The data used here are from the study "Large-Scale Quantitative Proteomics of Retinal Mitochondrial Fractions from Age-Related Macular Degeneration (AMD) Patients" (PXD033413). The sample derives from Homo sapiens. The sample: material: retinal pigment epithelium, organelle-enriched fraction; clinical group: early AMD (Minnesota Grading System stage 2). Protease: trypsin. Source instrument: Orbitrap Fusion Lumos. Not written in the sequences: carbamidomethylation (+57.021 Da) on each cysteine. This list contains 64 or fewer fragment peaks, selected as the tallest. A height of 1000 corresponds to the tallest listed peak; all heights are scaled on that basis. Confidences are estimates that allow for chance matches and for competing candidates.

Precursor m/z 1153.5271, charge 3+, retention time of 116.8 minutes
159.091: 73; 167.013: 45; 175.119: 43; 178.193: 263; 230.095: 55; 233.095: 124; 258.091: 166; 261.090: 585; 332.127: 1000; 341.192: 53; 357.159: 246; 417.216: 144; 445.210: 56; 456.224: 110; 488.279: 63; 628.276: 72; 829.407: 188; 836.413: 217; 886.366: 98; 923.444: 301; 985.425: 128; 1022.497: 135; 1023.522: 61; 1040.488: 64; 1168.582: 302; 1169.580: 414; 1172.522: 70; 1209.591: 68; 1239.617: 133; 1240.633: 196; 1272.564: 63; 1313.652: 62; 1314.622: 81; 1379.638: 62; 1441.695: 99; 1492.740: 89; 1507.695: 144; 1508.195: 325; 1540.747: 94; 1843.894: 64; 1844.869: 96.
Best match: MEAIPCVVGDEEVWTSDVQYQVSPFNHGHK (confidence 90%)
Chemical formula: C152H224N40O49S2; Calculated monoisotopic mass: 3457.5707 Da; Explained intensity: 58%; Bonds covered: 8 of 29; Source protein: Delta-1-pyrroline-5-carboxylate dehydrogenase, mitochondrial (ALDH4A1, P30038); Species: Homo sapiens; Measured neutral mass: 3457.559 Da; Order not shown by the fragments: M1-E2, P5-D17, Q19-V22, P24-H27, G28-K30
Assignments: 159.091 immonium W | 230.095 PC-CO internal | 233.095 a2+ | 258.091 PC internal | 261.090 b2+ | 332.127 b3+ | 341.192 y3+ | 357.159 PCV internal | 417.216 a4+ | 445.210 b4+ | 456.224 PCVV internal | 628.276 PCVVGD internal | 836.413 y7+ | 923.444 y8+ | 1441.695 y12+ | 1507.695 y26++ | 1508.195 y26++ isotope | 1540.747 y13+